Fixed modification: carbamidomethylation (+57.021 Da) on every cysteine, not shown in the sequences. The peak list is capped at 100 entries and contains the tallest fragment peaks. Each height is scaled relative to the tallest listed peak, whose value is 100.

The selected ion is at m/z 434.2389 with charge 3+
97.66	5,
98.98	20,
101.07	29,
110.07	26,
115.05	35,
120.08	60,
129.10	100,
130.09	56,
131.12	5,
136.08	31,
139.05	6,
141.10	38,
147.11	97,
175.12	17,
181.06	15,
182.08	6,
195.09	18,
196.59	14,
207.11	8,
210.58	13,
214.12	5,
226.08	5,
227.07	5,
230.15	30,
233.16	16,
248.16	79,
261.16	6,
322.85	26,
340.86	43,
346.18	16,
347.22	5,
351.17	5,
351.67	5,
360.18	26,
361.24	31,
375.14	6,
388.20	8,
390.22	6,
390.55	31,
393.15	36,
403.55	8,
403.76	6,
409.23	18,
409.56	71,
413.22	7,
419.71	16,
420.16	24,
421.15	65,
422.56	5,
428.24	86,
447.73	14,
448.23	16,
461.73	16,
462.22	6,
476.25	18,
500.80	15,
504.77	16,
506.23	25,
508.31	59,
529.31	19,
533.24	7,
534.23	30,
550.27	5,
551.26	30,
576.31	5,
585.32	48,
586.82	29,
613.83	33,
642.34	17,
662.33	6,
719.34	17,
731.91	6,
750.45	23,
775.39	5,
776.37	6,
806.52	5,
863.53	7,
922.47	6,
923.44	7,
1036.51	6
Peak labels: {"147.11": "y1+", "248.16": "y2+", "361.24": "y3+", "508.31": "y4+", "750.45": "y5+", "863.53": "y6+", "500.80": "y7++", "529.31": "y8++", "586.82": "y9++", "551.26": "b5+", "129.10": "y1-H2O+", "130.09": "y1-NH3+", "230.15": "y2-H2O+", "226.08": "b2-H2O+", "227.07": "b2-NH3+", "420.16": "b4-H2O+", "421.15": "b4-NH3+", "210.58": "b4-H2O++", "533.24": "b5-H2O+", "534.23": "b5-NH3+", "775.39": "b6-H2O+", "776.37": "b6-NH3+", "388.20": "b6-H2O++", "923.44": "b7-NH3+", "461.73": "b7-H2O++", "462.22": "b7-NH3++", "101.07": "a1+", "428.24": "precursor-H2O+++", "195.09": "int(GH)", "233.16": "int(FL-CO)", "261.16": "int(FL)", "110.07": "imm(H)", "120.08": "imm(F)"}
Peptide matches:
  QDGHIK[GG]FLTK - 99%
Elemental formula: C58H93N17O17
Calculated monoisotopic mass: 1299.6935 Da
Precursor error: +1.0 ppm
Bonds covered: 9 of 9
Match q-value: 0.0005
Species: Mus musculus
Neutral mass: 1299.695 Da

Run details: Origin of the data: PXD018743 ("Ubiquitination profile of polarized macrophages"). The sample material stems from Mus musculus. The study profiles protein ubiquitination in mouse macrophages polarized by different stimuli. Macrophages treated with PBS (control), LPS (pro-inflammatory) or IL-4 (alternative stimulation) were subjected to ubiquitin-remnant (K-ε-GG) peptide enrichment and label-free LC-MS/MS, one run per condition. Recorded for this sample: material: macrophages; treatment: lipopolysaccharide; extract: K-ε-GG ubiquitin remnant peptide enrichment. The digestion used trypsin. The peptide ions were fragmented by HCD; the mass spectrometer was Q Exactive.